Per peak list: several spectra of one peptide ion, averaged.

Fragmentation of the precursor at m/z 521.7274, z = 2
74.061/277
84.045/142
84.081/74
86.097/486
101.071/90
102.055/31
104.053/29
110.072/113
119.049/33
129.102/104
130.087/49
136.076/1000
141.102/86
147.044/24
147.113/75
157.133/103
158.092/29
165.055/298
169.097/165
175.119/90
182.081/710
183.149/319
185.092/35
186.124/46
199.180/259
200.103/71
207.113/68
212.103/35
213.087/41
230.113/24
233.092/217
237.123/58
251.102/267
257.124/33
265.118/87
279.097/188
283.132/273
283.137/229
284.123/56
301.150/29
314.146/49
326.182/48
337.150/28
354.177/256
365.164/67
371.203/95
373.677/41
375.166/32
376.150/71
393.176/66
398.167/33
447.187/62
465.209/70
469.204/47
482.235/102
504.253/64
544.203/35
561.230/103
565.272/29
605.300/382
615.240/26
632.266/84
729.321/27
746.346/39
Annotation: [(74.061, "immonium T"), (84.045, "immonium Q-NH3"), (101.071, "immonium Q"), (136.076, "immonium Y"), (182.081, "y1+"), (251.102, "a2+"), (257.124, "int(ANA)"), (265.118, "y2-H2O+"), (279.097, "b2+"), (283.132, "y2+"), (283.137, "int(PAN)"), (284.123, "int(DPA)"), (301.150, "int(AQT)"), (314.146, "int(NAQ)"), (354.177, "int(PANA)"), (376.150, "b3+"), (393.176, "y3-H2O+"), (398.167, "int(DPAN)"), (447.187, "b4+"), (482.235, "int(PANAQ)"), (544.203, "b5-NH3+"), (561.230, "b5+"), (615.240, "b6-NH3+"), (632.266, "b6+"), (746.346, "y7-H2O+")]
Leading candidate: YDPANAQTY (secure)
Modifications: none
Matched intensity: 53%
Backbone bonds with an ion: 7 of 8

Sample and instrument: Species sampled: Escherichia coli. How were the ions fragmented? By HCD.